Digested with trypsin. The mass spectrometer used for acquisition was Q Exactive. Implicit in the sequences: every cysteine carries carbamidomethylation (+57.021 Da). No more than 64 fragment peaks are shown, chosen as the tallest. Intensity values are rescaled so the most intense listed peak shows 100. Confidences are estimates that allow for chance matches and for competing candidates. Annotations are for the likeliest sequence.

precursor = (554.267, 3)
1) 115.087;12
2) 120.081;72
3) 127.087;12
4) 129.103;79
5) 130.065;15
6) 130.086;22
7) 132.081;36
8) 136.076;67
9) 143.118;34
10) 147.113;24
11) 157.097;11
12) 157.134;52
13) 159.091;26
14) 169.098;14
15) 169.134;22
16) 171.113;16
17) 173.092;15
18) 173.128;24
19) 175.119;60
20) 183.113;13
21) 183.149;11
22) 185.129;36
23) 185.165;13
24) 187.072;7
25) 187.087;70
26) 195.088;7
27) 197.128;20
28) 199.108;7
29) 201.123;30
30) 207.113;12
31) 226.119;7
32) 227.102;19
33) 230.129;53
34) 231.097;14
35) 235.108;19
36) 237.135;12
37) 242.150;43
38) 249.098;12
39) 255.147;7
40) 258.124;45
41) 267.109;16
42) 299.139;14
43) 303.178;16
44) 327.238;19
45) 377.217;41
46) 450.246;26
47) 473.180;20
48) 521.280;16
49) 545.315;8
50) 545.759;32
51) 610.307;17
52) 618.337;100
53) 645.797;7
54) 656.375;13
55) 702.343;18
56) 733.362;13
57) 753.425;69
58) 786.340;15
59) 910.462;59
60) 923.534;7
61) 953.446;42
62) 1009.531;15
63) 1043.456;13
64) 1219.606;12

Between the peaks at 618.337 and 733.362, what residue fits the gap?
Observed 115.025, residue mass 115.027, matched to aspartate (D).

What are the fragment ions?
120.081 = F immonium; 136.076 = Y immonium; 159.091 = W immonium; 175.119 = y1; 230.129 = a2; 258.124 = b2; 303.178 = y3; 450.246 = y4; 473.180 = int(HGYD); 521.280 = y5; 545.759 = y10++; 618.337 = y6; 645.797 = y12++; 702.343 = y13++; 733.362 = y7; 953.446 = y9; 1043.456 = b9

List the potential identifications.
AWLAEHGYDPAFGAR (0.99)

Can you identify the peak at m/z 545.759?
The peak at m/z 545.759 belongs to y10++, i.e. the last 10 residues (HGYDPAFGAR), charge 2+.